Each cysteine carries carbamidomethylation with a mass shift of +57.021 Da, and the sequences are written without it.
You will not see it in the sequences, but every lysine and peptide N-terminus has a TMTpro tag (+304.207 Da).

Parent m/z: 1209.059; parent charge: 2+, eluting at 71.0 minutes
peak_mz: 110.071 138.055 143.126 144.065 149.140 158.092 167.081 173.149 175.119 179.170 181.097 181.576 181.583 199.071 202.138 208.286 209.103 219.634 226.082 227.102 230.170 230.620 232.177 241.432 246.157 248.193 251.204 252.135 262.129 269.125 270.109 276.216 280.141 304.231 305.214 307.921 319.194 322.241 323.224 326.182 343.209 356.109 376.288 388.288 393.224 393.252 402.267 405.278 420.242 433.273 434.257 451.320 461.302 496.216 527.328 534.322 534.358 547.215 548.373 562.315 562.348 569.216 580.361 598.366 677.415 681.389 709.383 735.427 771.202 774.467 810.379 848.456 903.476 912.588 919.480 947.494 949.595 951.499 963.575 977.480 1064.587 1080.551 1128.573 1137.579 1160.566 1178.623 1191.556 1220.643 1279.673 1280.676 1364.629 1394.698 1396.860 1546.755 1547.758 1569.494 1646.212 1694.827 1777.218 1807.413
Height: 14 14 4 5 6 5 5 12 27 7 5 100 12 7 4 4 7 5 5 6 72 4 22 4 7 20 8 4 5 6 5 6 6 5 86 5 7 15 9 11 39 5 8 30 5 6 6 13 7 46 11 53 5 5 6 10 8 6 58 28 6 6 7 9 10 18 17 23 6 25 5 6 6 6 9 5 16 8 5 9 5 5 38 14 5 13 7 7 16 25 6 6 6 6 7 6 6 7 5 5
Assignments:
  175.119 y1 +R
  246.157 y2 +A
  343.209 y3 +P
  527.328 y5 +AI
  598.366 y6 +A
  735.427 y7 +H
  951.499 y9 +SE
  1064.587 y10 +L
  1178.623 y11 +N
  1279.673 y12 +T
  1394.698 y13 +D
  433.273 b1 +Q
  562.315 b2 +E
  709.383 b3 +F
  158.092 y1-NH3
  326.182 y3-NH3
  405.278 a1
  534.322 a2
  681.389 a3
  280.141 internal-HAA
  393.224 internal-HAAI
  110.071 imm(H)
  305.214 whole tag
Sequence: QEFM(ox)S(ph)DTNLSEHAAIPAR - 99%
Elemental formula: C93[13C]7H159N26[15N]2O37PS
Calculated mass: 2416.1055 Da
Explained intensity: 32%
Protein: Dedicator of cytokinesis protein 2 (Dock2, Q8C3J5)
Position in protein: 1725-1742
Protein's organism: Mus musculus
Measured neutral mass: 2416.103 Da
Residues whose order the peaks leave open: M4-S5, S10-E11, A14-I15

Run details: The material is from Mus musculus. Digestion: trypsin. The instrument in this experiment was Orbitrap Eclipse; ions were fragmented by HCD.